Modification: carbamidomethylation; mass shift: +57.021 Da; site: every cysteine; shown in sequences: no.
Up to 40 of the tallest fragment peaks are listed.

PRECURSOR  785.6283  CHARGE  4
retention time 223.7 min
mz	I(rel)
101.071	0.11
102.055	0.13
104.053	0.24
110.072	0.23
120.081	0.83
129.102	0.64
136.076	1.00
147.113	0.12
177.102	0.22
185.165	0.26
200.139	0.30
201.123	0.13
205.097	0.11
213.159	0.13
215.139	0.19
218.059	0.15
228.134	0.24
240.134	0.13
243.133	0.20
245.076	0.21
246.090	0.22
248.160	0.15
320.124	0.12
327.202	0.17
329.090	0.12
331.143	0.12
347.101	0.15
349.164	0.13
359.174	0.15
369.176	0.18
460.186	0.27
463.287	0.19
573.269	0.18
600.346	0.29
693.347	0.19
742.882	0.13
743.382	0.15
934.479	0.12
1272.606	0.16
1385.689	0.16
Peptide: IEGCIIGFDEYMNLVLDDAEEIHSKTK, 90%
Elemental formula: C137H215N33O47S2
Calculated monoisotopic mass: 3138.4890 Da
Share of listed intensity explained: 91%
Backbone bonds with an ion: 11 of 26
Protein's organism: Homo sapiens
Precursor neutral mass: 3138.484 Da
Stretches of unproven order: I1-E2, G3-C4, I6-G7, F8-L14, D17-I22, S24-K25
Ion assignments: 102.055 (E immonium), 104.053 (M immonium), 110.072 (H immonium), 120.081 (F immonium), 129.102 (y1-H2O+), 136.076 (Y immonium), 147.113 (y1+), 177.102 (internal-GF-CO), 185.165 (internal-LV-CO), 200.139 (internal-NL-CO), 205.097 (internal-GF), 213.159 (internal-LV), 215.139 (a2+), 218.059 (internal-GC), 228.134 (internal-NL), 243.133 (b2+), 245.076 (internal-DE), 246.090 (internal-MN), 248.160 (y2+), 320.124 (internal-GFD), 327.202 (internal-NLV), 329.090 (internal-EGC-H2O), 331.143 (internal-GCI), 347.101 (internal-EGC), 359.174 (internal-MNL), 460.186 (b4+), 463.287 (y4+), 573.269 (b5+), 600.346 (y5+), 693.347 (y12++), 742.882 (y13++), 743.382 (b7+), 1272.606 (y11+), 1385.689 (y12+)

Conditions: Biological source: Homo sapiens. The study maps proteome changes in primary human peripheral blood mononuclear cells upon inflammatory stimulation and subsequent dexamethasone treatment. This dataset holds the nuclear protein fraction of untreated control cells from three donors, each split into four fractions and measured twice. Experimental condition: material: peripheral blood mononuclear cells; treatment: untreated control; extract: nuclear proteins; method: Q Exactive LC-MS/MS. Protein digestion was performed with trypsin. The method of fragmentation was HCD.